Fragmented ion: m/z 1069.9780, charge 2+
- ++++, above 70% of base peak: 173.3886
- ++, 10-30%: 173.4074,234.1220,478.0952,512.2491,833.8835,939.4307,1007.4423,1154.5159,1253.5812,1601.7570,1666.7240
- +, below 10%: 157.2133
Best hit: NFPDPWEVFEEIGADAM[Oxidation]R (confidence 60%) or other (confidence 40%)
What each peak is:
234.1220: a2
512.2491: int. PWEV
939.4307: y16²⁺
1007.4423: y9
1154.5159: y10
1253.5812: y11
1601.7570: y14-CH4SO

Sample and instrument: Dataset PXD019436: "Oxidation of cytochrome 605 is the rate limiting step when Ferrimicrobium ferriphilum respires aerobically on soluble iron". Sampled organism(s): Ferrimicrobium acidiphilum DSM 19497. Enzymatic digestion was performed using trypsin. MS/MS on Orbitrap Fusion, fragmentation by HCD.